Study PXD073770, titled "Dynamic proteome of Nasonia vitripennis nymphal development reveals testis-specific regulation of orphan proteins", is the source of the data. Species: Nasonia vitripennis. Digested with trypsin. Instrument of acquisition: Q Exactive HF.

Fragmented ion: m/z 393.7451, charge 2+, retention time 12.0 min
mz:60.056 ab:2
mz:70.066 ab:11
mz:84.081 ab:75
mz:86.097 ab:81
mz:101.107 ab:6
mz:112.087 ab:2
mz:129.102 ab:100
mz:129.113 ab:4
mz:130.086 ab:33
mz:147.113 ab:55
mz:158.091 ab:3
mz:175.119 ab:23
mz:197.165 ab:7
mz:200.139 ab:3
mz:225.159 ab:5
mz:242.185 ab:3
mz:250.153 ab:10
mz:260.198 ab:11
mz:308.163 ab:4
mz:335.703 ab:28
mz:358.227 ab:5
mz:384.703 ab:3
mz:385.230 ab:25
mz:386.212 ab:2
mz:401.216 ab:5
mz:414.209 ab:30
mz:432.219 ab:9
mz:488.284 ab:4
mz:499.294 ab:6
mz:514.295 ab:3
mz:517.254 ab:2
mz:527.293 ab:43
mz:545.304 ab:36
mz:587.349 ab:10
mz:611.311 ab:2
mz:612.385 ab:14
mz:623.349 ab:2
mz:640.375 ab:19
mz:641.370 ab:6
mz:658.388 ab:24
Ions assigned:
* 175.119 = y1 +R
* 488.284 = y4 +EAL
* 545.304 = y5 +G
* 658.388 = y6 +L
* 242.185 = b2 +KL
* 499.294 = b5 +GEA
* 158.091 = y1-NH3
* 527.293 = y5-H2O
* 640.375 = y6-H2O
* 641.370 = y6-NH3
* 225.159 = b2-NH3
* 101.107 = a1
* 385.230 = precursor-NH3(2+)
* 84.081 = imm. K-NH3
* 86.097 = imm. L/I
* 112.087 = imm. R-NH3
* 129.113 = imm. R
Proposed peptide: KLGEALR
Estimated confidence: 75%
Alternatives: KNGNLIK - 15%